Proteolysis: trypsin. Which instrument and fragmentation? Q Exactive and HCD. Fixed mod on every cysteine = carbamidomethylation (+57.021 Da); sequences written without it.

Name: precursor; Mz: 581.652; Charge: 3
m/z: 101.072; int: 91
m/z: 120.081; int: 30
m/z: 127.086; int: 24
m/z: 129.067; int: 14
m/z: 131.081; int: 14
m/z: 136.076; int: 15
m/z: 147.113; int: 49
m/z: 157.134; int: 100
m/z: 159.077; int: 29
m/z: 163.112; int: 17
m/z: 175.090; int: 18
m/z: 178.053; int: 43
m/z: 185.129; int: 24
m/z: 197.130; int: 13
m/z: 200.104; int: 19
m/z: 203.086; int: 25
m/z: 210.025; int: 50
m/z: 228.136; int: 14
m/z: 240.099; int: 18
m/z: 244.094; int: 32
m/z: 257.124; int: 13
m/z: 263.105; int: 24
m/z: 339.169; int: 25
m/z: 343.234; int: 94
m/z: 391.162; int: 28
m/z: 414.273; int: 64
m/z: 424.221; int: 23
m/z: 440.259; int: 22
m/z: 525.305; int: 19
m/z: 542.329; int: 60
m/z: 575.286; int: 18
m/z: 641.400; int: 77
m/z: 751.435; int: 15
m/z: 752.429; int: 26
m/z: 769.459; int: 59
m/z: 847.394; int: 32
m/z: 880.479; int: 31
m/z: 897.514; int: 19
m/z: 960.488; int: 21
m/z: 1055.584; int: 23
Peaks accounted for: 157.134 is a2+, 343.234 is y3+, 101.072 is imm. Q, 641.400 is y6+, 414.273 is y4+, 542.329 is y5+, 769.459 is y7+, 147.113 is y1+, 244.094 is internal QD, 880.479 is y8-NH3+, 120.081 is imm. F, 159.077 is internal SA, 391.162 is internal QDF, 752.429 is y7-NH3+, 185.129 is b2+, 263.105 is internal DF, 1055.584 is y10+, 200.104 is internal AQ, 897.514 is y8+, 525.305 is y5-NH3+, 575.286 is b5+, 228.136 is internal QV, 131.081 is internal SA-CO, 257.124 is internal QQ, 197.130 is internal PV
Best hit: ALQDFLSAQQVQAPVK [very strong, 99%]
Chemical formula: C78H127N21O24; Explained intensity: 73%; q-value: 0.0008; Protein match: Protein-arginine deiminase type-4 (PADI4, Q9UM07); Protein positions: 446-461; Protein's organism: Homo sapiens; Neutral mass: 1741.934 Da; Order taken from the database: A1-L2, Q3-F5, S7-A8, P14-V15